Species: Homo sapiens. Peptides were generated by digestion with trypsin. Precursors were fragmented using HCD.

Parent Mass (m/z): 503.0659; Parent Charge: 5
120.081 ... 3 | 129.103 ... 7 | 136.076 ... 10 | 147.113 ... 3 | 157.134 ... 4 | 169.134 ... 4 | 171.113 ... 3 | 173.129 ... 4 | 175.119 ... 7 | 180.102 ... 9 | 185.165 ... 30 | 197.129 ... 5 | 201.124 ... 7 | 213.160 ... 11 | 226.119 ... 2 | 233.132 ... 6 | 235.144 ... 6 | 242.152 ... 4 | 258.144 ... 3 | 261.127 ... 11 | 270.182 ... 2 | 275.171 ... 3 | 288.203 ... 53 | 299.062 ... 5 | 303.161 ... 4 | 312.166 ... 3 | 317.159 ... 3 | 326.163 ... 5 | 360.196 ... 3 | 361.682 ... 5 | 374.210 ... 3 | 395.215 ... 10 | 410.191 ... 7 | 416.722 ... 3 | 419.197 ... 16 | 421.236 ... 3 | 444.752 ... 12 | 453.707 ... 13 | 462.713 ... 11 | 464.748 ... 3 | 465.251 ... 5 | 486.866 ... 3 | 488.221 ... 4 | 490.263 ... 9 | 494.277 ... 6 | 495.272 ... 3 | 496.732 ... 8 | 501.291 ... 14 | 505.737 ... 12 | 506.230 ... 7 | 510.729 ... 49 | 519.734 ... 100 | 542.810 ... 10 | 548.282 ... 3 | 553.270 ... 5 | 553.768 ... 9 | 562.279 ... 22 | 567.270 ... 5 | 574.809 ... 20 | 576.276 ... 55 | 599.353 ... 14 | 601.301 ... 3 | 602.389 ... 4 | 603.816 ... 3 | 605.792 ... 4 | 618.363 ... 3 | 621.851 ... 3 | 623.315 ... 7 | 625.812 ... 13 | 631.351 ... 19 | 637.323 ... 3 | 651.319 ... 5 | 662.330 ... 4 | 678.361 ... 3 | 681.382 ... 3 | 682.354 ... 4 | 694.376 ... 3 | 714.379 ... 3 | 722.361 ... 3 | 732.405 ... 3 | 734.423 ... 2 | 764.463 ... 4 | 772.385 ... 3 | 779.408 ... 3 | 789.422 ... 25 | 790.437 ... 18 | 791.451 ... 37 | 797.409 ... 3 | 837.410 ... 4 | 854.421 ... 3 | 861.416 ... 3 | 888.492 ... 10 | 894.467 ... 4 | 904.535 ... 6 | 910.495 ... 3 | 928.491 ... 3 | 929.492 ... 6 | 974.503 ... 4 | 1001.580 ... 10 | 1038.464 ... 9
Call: ELRDHADSNIVIM(+15.99)LVGNKSDLR
Probability correct: 0.99
Lower-ranked matches: none found
PTMs: oxidation on M13
Molecular formula: C105H179N33O36S
Precursor mass error: +0.8 ppm
Bond coverage: 16 of 21
Observed mass: 2510.293 Da
Order not fixed by the main ion series: E1-H5, S19-D20
Peaks accounted for: 175.119 -> y(1), 185.165 -> internal IV-CO, 213.160 -> internal IV, 233.132 -> internal IM(+15.99)-CO, 261.127 -> internal IM(+15.99), 270.182 -> internal LVG, 288.203 -> y(2), 317.159 -> b(5)-H2O++, 326.163 -> b(5)++, 360.196 -> internal VIM(+15.99), 361.682 -> b(6)++, 374.210 -> internal IM(+15.99)L, 395.215 -> y(7)++, 410.191 -> b(7)-H2O++, 419.197 -> b(7)++, 421.236 -> y(11)+++, 444.752 -> y(8)++, 453.707 -> b(8)-H2O++, 462.713 -> b(8)++, 490.263 -> y(4), 501.291 -> y(9)++, 510.729 -> b(9)-H2O++, 519.734 -> b(9)++, 542.810 -> y(10)-CH4SO++, 567.270 -> b(10)-H2O++, 574.809 -> y(10)++, 576.276 -> b(10)++, 599.353 -> y(11)-CH4SO++, 618.363 -> y(5), 625.812 -> b(11)++, 631.351 -> y(11)++, 651.319 -> b(5), 682.354 -> b(12)++, 722.361 -> b(6), 732.405 -> y(6), 789.422 -> y(7), 888.492 -> y(8), 1001.580 -> y(9), 1038.464 -> b(9)